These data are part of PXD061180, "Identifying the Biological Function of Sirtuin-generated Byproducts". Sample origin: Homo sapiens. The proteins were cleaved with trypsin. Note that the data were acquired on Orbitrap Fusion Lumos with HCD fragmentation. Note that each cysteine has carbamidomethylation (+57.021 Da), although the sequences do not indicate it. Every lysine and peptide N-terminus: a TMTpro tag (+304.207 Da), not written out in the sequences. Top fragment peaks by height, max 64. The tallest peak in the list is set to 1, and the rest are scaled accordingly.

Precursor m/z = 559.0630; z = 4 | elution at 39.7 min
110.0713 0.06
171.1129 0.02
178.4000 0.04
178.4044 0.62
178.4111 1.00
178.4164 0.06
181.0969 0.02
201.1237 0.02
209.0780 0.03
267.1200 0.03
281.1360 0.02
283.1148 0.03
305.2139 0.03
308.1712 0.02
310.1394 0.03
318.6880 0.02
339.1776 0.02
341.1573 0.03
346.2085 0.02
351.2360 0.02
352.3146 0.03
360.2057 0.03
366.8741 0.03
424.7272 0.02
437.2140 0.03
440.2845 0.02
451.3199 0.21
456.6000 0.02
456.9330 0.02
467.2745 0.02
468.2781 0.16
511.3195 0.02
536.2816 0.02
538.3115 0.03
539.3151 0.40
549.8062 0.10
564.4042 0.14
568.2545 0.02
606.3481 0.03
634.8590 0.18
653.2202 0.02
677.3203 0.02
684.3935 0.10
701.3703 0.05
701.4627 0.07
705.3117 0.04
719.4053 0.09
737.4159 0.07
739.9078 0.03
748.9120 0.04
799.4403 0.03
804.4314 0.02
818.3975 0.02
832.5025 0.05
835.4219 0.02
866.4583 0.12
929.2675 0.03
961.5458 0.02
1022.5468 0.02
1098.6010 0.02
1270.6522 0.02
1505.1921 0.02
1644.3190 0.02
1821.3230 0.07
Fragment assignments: 110.07 Imm-H | 171.11 int GL | 305.21 whole tag | 308.17 int GLH | 351.24 y3++ | 366.87 y6+++ | 437.21 int GLHE | 440.28 a1 | 451.32 y1 | 456.60 y9+++ | 456.93 y9+++ M+1 | 468.28 b1 | 511.32 a2 | 539.32 b2 | 549.81 y6++ | 564.40 y2 | 606.35 y7++ | 634.86 y8++ | 684.39 y9++ | 701.37 b10++ | 701.46 y3 | 719.41 b4-H2O | 737.42 b4 | 739.91 y10-H2O++ | 748.91 y10++ | 799.44 y11++ | 832.50 y4 | 835.42 b12++ | 866.46 b5 | 961.55 y5 | 1022.55 b7 | 1098.60 y6
ID: YAPTEVGLHEMHIK
ID confidence: 99%
PTMs: only the fixed ones
Share of listed intensity explained: 48%
Bond coverage: 13 of 13
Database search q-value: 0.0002
Measured neutral mass: 2232.223 Da